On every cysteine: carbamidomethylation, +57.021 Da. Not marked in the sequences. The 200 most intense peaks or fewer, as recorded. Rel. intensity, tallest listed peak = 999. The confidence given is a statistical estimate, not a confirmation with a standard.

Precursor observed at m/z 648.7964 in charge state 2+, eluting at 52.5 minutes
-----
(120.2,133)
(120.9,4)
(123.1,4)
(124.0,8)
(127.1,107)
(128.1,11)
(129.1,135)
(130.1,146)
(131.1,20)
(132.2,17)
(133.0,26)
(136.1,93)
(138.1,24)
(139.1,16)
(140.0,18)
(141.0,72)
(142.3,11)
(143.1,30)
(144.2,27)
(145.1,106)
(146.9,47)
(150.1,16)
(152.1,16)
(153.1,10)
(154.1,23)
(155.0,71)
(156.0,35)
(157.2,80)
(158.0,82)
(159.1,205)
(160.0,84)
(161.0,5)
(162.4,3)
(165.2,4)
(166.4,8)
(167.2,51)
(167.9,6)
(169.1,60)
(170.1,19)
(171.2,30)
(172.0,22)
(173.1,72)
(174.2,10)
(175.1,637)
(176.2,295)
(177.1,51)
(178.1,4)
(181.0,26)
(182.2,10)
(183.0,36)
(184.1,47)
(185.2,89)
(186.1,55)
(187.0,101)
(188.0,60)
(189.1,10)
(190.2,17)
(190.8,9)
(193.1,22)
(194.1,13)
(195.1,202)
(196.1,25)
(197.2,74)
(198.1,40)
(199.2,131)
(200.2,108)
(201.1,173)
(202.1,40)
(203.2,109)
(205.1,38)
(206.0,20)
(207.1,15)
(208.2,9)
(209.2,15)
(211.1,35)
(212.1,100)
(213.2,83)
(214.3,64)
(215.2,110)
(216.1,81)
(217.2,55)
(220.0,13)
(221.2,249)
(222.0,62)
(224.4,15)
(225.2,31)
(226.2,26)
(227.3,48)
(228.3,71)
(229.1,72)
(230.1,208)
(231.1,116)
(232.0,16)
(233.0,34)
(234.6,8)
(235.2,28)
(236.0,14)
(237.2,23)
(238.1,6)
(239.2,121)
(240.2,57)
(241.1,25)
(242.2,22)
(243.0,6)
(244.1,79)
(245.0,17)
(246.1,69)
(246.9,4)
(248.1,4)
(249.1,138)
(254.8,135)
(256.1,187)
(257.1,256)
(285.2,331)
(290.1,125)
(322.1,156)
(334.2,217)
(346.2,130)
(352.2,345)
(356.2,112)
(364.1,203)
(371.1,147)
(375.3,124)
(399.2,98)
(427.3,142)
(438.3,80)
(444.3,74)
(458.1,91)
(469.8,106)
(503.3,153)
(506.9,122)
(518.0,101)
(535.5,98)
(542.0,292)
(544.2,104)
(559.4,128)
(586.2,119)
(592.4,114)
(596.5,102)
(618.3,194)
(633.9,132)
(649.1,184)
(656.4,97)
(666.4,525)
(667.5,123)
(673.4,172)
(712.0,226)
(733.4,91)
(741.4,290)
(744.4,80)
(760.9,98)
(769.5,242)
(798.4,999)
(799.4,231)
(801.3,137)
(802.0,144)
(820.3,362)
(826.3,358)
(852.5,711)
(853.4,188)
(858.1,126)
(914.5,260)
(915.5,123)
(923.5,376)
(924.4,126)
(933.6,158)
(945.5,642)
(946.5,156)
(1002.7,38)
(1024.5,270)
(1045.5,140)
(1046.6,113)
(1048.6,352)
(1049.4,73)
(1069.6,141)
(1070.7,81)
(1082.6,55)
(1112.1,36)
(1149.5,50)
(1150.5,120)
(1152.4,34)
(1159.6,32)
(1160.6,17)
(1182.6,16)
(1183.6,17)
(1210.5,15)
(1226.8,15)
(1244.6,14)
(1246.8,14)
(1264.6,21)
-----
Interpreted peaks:
- y1-H2O, 157.2
- immonium W, 159.1
- y1, 175.1
- a2, 221.2
- b2, 249.1
- b3-H2O, 346.2
- b3, 364.1
- y4, 618.3
- y5, 733.4
- y6, 820.3
- y7, 933.6
- y8, 1048.6
- y8 isotope, 1049.4
- y9, 1149.5
Candidate sequences:
1) FTDISDEQWR (prob. 90%)
PTMs: none | Calculated monoisotopic mass: 1295.5782 Da | Mass error: +0.0 ppm | Share of listed intensity explained: 14% | Bond coverage: 7 of 9 | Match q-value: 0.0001 | Observed mass: 1295.578 Da

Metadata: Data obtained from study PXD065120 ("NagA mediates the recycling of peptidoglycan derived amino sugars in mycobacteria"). Origin (species): Mycolicibacterium smegmatis. The sample: material: whole cells; medium: Middlebrook 7H9; time: mid-exponential phase (OD600 0.8); genotype: wild type. The proteins had been digested by trypsin. The spectra were recorded on Orbitrap Fusion. Expect fragment mass errors of up to 0.5 m/z.